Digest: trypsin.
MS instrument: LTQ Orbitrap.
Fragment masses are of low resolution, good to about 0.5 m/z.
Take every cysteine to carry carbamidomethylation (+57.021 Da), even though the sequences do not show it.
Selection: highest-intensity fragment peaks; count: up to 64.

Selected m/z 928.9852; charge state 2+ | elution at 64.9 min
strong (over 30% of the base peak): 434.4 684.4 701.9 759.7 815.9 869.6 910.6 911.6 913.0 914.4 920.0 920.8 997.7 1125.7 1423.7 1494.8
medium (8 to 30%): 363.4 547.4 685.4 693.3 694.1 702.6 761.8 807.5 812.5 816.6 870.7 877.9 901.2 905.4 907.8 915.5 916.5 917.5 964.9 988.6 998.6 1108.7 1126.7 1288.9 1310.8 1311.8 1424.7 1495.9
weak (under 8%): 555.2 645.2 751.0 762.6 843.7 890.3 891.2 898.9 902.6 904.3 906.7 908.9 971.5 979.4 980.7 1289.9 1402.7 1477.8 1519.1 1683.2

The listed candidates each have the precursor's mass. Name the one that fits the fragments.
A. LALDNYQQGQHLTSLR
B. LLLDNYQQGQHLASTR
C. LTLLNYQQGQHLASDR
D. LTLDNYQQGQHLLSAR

The peptide is LLLDNYQQGQHLASTR (B). Series b and y, matched ions: 2 for A, 19 for B, 2 for C and 2 for D.

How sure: 0.99
Annotated peaks:
363.4 → y3
434.4 → y4
547.4 → y5
645.2 → y11++
684.4 → y6
685.4 → y6 M+1
701.9 → y12++
759.7 → y13++
812.5 → y7
815.9 → y14++
843.7 → b7-NH3
869.6 → y8
870.7 → y8 M+1
920.0 → precursor-H2O++
971.5 → b8-NH3
980.7 → y9-NH3
988.6 → b8
997.7 → y9
998.6 → y9 M+1
1108.7 → y10-NH3
1125.7 → y10
1126.7 → y10 M+1
1288.9 → y11
1289.9 → y11 M+1
1310.8 → b11
1311.8 → b11 M+1
1402.7 → y12
1423.7 → b12
1424.7 → b12 M+1
1477.8 → b13-NH3
1494.8 → b13
1495.9 → b13 M+1